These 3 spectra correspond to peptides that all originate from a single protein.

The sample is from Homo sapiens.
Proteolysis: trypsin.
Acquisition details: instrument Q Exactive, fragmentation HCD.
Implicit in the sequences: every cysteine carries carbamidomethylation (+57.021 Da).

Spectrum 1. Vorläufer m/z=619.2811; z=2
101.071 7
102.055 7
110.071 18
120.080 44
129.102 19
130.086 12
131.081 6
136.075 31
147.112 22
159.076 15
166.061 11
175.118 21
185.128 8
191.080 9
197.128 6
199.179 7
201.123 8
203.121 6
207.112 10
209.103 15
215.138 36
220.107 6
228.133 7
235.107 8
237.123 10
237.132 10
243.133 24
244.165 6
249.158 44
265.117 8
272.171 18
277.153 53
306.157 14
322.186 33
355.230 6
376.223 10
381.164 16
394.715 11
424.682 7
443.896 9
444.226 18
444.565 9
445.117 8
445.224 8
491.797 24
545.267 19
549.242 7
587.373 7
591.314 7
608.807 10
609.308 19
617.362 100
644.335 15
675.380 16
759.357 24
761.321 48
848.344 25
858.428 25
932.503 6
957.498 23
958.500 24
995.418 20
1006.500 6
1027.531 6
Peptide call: ELFSPDQDMR, probability 99%
Fragment ions: 761.321 (y6), 120.080 (F immonium), 215.138 (a2), 848.344 (y7), 243.133 (b2), 175.118 (y1), 995.418 (y8), 381.164 (y6++), 306.157 (y2), 424.682 (y7++), 101.071 (Q immonium), 549.242 (y4), 102.055 (a1)

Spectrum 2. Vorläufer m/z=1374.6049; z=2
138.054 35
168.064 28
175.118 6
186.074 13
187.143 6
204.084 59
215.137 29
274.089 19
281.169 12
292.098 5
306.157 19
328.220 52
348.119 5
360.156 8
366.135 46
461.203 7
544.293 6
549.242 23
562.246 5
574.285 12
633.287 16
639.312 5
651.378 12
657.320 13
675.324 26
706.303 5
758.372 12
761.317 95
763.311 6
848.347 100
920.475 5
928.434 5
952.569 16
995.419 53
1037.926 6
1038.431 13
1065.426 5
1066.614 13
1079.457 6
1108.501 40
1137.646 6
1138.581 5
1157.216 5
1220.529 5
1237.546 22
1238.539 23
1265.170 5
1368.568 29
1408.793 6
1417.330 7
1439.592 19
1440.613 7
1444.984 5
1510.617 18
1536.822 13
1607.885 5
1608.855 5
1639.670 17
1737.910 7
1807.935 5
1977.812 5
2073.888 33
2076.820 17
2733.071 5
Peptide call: TLLMDTPSSYEAAMELFSPDQDMR, probability 99%
Fragment ions: 848.347 (y7), 761.317 (y6), 995.419 (y8), 328.220 (b3), 1108.501 (y9), 2073.888 (y18), 1368.568 (y11), 215.137 (b2), 675.324 (b6), 1238.539 (b11), 549.242 (y4), 1237.546 (y10), 306.157 (y2), 657.320 (b6-H2O), 574.285 (b5), 360.156 (int LMD), 461.203 (int LMDT), 175.118 (y1), 187.143 (a2), 1079.457 (y19-NH3++), 928.434 (b9-H2O), 348.119 (int MDT), 1220.529 (b11-H2O)

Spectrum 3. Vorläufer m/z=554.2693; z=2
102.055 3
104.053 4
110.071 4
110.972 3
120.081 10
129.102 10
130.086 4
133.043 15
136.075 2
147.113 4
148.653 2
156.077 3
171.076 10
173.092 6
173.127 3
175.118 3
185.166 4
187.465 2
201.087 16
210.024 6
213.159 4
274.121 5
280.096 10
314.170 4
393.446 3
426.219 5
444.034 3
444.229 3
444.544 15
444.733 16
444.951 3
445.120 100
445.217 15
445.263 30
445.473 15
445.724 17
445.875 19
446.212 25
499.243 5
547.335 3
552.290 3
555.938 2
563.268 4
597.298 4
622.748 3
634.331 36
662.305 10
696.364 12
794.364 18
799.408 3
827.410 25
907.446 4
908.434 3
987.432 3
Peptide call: AEICPSFQR, probability 98%
Fragment ions: 634.331 (y5), 794.364 (y6), 201.087 (b2), 133.043 (C(cam) immonium), 445.217 (y7-H2O++), 120.081 (F immonium), 173.092 (a2), 314.170 (b3), 907.446 (y7), 175.118 (y1), 102.055 (E immonium)

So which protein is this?
Uteroglobin (SCGB1A1, P11684).

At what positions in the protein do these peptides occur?
AEICPSFQR (21-29), TLLMDTPSSYEAAMELFSPDQDMR (33-56), ELFSPDQDMR (47-56).

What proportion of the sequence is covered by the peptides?
A total of 33 of 91 residues (36%).